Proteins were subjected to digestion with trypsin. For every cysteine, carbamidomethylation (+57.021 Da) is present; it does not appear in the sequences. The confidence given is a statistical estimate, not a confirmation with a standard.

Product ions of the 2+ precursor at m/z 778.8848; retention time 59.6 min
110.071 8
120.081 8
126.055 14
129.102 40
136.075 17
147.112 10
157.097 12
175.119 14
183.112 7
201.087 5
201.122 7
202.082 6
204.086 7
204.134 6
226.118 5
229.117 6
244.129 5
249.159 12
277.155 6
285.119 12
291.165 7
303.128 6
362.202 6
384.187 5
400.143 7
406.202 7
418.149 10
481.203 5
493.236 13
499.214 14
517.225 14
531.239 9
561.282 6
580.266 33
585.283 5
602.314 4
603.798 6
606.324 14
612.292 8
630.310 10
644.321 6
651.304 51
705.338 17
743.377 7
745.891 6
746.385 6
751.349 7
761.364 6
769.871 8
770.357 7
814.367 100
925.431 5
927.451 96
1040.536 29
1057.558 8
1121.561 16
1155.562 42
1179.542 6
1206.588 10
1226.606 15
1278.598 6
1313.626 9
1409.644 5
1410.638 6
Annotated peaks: 129.102 (a2) | 136.075 (Y immonium) | 157.097 (b2) | 175.119 (y1) | 201.122 (internal DI-CO) | 226.118 (b3-H2O) | 229.117 (internal DI) | 244.129 (b3) | 249.159 (internal LY-CO) | 277.155 (internal LY) | 303.128 (internal GSSA) | 384.187 (b5-H2O) | 406.202 (y4) | 493.236 (y5) | 499.214 (b6-H2O) | 517.225 (b6) | 580.266 (y6) | 602.314 (a7) | 612.292 (b7-H2O) | 630.310 (b7) | 651.304 (y7) | 769.871 (precursor-H2O++) | 814.367 (y8) | 927.451 (y9) | 1040.536 (y10) | 1155.562 (y11) | 1226.606 (y12) | 1313.626 (y13)
First choice: VGSSADILYASSGSSR
Conf.: 99%
Modified residues: none
Chemical formula: C64H105N19O26
Share of listed intensity explained: 68%
Bonds covered: 12 of 15
Taxon: Homo sapiens
Neutral mass: 1555.755 Da